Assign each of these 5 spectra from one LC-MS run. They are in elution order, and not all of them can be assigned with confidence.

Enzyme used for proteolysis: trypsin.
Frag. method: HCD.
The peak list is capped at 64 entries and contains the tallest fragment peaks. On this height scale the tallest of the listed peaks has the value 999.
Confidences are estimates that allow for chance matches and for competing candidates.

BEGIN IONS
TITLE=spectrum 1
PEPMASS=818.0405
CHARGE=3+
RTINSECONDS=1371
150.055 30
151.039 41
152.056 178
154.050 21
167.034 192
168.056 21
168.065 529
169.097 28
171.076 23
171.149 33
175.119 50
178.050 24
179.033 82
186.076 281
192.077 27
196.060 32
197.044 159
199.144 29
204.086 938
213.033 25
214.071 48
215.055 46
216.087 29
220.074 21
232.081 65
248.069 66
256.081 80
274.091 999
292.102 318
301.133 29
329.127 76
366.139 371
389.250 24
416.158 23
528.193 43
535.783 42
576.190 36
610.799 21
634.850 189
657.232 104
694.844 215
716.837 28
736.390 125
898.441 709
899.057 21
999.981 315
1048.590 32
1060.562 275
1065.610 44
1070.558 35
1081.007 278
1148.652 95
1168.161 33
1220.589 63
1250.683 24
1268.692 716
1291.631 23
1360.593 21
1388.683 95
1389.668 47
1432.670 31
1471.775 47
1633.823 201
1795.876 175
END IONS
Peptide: VVLGAHN(HexNAc3Hex3NeuAc1)LSR
Match confidence: 0.90
Peak labels: y1 at 175.119, b2 at 199.144, y7-H2O at 736.390, a2 at 171.149, oxonium HexNAc-2H2O at 168.065, oxonium HexNAc-H2O at 186.076, oxonium HexNAc at 204.086, oxonium NeuAc-H2O at 274.091, oxonium NeuAc at 292.102, oxonium HexHexNAc at 366.139, oxonium Hex2HexNAc at 528.193, Y1^2 at 634.850, oxonium HexHexNAcNeuAc at 657.232, Y4^2 at 898.441, Y0 at 1065.610, Y1 at 1268.692, Y2 at 1471.775, Y3 at 1633.823, Y4 at 1795.876

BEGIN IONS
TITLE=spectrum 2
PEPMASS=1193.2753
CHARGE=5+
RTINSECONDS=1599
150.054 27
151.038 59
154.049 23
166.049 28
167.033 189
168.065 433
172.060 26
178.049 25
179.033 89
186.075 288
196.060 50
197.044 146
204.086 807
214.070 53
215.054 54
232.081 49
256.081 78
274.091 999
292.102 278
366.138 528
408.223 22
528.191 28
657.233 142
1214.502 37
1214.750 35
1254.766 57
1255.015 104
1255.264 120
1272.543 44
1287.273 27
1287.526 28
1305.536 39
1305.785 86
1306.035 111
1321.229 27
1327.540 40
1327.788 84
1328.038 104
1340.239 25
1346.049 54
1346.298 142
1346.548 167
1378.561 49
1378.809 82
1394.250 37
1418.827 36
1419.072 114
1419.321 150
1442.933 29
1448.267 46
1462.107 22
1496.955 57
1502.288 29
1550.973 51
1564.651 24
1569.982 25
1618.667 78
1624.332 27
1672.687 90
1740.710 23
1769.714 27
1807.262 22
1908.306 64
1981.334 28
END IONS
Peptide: unidentified

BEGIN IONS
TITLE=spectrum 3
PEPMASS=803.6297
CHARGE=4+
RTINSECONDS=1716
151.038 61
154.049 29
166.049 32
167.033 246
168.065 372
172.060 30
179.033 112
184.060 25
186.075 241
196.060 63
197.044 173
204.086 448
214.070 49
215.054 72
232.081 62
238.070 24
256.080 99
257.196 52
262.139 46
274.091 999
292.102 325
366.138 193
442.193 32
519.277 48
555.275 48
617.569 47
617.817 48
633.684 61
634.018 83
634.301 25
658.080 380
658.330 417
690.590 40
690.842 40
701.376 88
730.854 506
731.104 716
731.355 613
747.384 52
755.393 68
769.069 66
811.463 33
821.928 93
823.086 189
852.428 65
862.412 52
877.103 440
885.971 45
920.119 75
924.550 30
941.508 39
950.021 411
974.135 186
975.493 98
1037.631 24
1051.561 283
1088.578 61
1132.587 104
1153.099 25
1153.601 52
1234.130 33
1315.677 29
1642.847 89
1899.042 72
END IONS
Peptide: KKPT(O-HexNAc2Hex2NeuAc2)ENIIIDLDKEDK
Match confidence: 0.90
Peak labels: y2 at 262.139, y4 at 519.277, y5 at 634.301, y6 at 747.384, y7 at 862.412, y8 at 975.493, y9 at 1088.578, y14 at 1642.847, y14^2 at 821.928, y15^2 at 885.971, b2 at 257.196, b7 at 811.463, b8 at 924.550, b9 at 1037.631, oxonium HexNAc-2H2O at 168.065, oxonium HexNAc-H2O at 186.075, oxonium HexNAc at 204.086, oxonium NeuAc-H2O at 274.091, oxonium NeuAc at 292.102, oxonium HexHexNAc at 366.138, Y0^3 at 633.684, Y1^3 at 701.376, Y0^2 at 950.021, Y1^2 at 1051.561, Y0 at 1899.042, internal-PTEN at 442.193, internal-PTENI at 555.275, Y0^3+i at 634.018

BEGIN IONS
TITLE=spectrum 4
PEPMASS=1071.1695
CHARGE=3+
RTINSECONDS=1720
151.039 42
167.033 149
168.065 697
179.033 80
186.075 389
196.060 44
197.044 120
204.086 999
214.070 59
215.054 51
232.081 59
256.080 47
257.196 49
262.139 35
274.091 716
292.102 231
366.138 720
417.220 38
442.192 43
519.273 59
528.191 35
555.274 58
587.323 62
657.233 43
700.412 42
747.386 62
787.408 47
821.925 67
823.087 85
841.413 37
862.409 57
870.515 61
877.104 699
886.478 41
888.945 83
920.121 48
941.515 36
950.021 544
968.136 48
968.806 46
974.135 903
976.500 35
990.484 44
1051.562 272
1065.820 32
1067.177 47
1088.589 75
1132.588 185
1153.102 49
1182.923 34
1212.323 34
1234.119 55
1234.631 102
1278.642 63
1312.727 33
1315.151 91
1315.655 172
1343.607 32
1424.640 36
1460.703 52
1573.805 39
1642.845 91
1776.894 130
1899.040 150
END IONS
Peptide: KKPT(O-HexNAc2Hex2NeuAc2)ENIIIDLDKEDK
Match confidence: 0.90
Peak labels: y2 at 262.139, y4 at 519.273, y6 at 747.386, y7 at 862.409, y9 at 1088.589, y14 at 1642.845, y14^2 at 821.925, b2 at 257.196, oxonium HexNAc-2H2O at 168.065, oxonium HexNAc-H2O at 186.075, oxonium HexNAc at 204.086, oxonium NeuAc-H2O at 274.091, oxonium NeuAc at 292.102, oxonium HexHexNAc at 366.138, oxonium Hex2HexNAc at 528.191, oxonium HexHexNAcNeuAc at 657.233, Y0^2 at 950.021, Y1^2 at 1051.562, Y0 at 1899.040, internal-PTEN at 442.192, internal-PTENI at 555.274

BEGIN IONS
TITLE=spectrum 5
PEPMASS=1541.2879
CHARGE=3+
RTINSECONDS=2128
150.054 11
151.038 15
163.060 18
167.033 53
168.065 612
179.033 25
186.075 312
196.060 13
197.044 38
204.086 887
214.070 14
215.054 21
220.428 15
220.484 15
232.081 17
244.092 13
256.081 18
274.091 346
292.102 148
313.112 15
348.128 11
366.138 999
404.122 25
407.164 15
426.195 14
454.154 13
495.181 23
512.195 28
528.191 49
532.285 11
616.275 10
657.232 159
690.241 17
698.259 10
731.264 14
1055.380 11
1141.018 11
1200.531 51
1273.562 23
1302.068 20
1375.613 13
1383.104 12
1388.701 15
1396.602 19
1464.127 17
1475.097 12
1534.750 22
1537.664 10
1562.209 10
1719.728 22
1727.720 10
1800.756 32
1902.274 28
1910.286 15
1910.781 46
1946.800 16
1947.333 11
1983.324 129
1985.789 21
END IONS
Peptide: DQC(cam)IVDDITYNVN(HexNAc5Hex6Fuc1NeuAc1)DTFHK
Match confidence: 0.90
Peak labels: y4 at 532.285, b2 at 244.092, b3 at 404.122, b5 at 616.275, oxonium HexNAc-2H2O at 168.065, oxonium HexNAc-H2O at 186.075, oxonium HexNAc at 204.086, oxonium NeuAc-H2O at 274.091, oxonium NeuAc at 292.102, oxonium HexHexNAc at 366.138, oxonium HexHexNAcFuc at 512.195, oxonium Hex2HexNAc at 528.191, oxonium HexHexNAcNeuAc at 657.232, Y1^2 at 1200.531, Y1+Fuc^2 at 1273.562, Y2^2 at 1302.068, Y3^2 at 1383.104, Y4^2 at 1464.127